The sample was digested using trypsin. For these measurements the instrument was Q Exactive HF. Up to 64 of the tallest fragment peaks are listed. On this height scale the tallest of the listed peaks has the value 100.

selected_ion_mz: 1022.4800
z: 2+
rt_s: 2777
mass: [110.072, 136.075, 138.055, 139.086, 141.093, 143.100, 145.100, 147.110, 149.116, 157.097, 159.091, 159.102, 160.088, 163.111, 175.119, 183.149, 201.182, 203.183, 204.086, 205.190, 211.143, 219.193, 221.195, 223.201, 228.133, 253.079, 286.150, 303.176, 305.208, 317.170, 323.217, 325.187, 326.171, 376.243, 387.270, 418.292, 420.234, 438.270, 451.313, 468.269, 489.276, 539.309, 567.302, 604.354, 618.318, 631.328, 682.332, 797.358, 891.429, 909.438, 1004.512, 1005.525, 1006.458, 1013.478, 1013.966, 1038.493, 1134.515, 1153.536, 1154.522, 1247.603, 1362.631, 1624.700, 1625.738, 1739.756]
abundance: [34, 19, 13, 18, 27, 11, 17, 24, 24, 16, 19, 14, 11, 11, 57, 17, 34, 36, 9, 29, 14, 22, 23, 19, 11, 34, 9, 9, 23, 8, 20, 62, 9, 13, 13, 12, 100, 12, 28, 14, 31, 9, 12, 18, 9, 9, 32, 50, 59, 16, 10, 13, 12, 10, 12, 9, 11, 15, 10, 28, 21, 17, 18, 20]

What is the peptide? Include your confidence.
[+304.2054]-N[+0.9840]FDDIQDSWESVQR
Posterior probability: 99%
Not ruled out: nothing close

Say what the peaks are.
159.091 (Imm-W); 175.119 (y1); 286.150 (y2-NH3); 303.176 (y2); 420.234 (b1); 489.276 (y4); 539.309 (a2); 567.302 (b2); 618.318 (y5); 682.332 (b3); 797.358 (b4); 891.429 (y7); 1006.458 (y8); 1013.478 (prec-H2O++); 1013.966 (prec-NH3++); 1038.493 (b6); 1134.515 (y9); 1153.536 (b7); 1247.603 (y10); 1362.631 (y11); 1624.700 (y13)

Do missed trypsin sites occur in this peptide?
Count: 0.